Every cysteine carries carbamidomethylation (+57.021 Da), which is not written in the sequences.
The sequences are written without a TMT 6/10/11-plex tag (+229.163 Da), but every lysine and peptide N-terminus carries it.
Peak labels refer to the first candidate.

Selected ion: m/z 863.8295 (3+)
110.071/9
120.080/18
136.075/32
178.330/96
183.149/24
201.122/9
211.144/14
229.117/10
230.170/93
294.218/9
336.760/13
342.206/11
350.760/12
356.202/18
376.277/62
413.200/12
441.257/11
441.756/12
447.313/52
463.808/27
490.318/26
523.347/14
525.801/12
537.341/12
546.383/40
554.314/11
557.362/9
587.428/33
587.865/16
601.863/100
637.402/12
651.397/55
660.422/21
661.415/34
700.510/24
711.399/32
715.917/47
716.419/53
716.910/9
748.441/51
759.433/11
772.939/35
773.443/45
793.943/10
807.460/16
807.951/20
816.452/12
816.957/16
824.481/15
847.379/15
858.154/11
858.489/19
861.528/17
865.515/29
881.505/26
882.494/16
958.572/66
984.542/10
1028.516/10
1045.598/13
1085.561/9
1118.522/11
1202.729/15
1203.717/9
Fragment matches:
120.080 imm. F
183.149 int. IP-CO
201.122 int. LS
211.144 int. IP
229.117 int. EV
230.170 whole tag
294.218 b1 2+
350.760 b2 2+
376.277 y1
413.200 int. PLSD
447.313 y2
463.808 b4 2+
537.341 b5 2+
546.383 y3
587.428 b1
601.863 b6 2+
651.397 b7 2+
661.415 y4
700.510 b2
715.917 b8 2+
716.419 b8 2+ M+1
748.441 y5
772.939 b9 2+
773.443 b9 2+ M+1
807.460 b10-H2O 2+
807.951 b10-NH3 2+
816.452 b10 2+
816.957 b10 2+ M+1
858.154 precursor-NH3 3+
858.489 precursor-NH3 3+ M+1
861.528 y6
958.572 y7
1045.598 y8
1202.729 b6
Assignment: KIPEFEVENSPLSDVAK [99%]
Chemical formula: C109[13C]12H196N23[15N]3O35 | Theoretical neutral mass: 2588.4670 Da | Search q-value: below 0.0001 | Source protein: HAUS augmin-like complex subunit 6 (HAUS6, Q7Z4H7) | Protein positions: 498-514 | Species: Homo sapiens | Stretches of unproven order: P3-E4

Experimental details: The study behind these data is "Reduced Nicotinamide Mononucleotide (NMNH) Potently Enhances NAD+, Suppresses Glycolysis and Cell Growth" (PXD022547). Sample: Homo sapiens. Recorded for this sample: material: cultured cells. The protein sample was treated with trypsin for digestion. Acquisition: HCD on Orbitrap Fusion Lumos.